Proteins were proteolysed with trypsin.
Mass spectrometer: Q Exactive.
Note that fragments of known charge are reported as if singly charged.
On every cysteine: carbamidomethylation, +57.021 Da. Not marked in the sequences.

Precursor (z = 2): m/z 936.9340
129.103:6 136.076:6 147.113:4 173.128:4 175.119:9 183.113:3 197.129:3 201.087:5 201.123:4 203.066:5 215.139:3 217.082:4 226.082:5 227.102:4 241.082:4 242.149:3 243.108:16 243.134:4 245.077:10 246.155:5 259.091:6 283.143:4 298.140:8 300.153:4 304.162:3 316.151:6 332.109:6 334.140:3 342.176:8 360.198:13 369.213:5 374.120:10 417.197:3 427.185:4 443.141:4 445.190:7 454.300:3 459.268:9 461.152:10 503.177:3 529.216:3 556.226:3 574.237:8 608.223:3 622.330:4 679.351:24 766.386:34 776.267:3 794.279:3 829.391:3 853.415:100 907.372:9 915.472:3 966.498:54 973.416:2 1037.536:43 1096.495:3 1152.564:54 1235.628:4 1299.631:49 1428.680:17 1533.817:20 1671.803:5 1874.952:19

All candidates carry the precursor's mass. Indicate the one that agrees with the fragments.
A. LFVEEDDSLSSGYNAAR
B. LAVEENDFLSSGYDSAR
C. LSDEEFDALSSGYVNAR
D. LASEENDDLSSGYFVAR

The answer is C.

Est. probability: 99%
Peak assignments: 175.119 -> y1; 246.155 -> y2; 360.198 -> y3; 459.268 -> y4; 622.330 -> y5; 679.351 -> y6; 766.386 -> y7; 853.415 -> y8; 966.498 -> y9; 1037.536 -> y10; 1152.564 -> y11; 1299.631 -> y12; 1428.680 -> y13; 201.123 -> b2; 316.151 -> b3; 445.190 -> b4; 574.237 -> b5; 907.372 -> b8; 183.113 -> b2-H2O; 298.140 -> b3-H2O; 427.185 -> b4-H2O; 556.226 -> b5-H2O; 173.128 -> a2; 417.197 -> a4; 203.066 -> internal SD; 217.082 -> internal DE-CO; 241.082 -> internal EE-H2O; 245.077 -> internal DE; 259.091 -> internal EE; 300.153 -> internal DAL; 332.109 -> internal SDE; 334.140 -> internal FDA; 374.120 -> internal DEE; 461.152 -> internal SDEE; 136.076 -> imm Y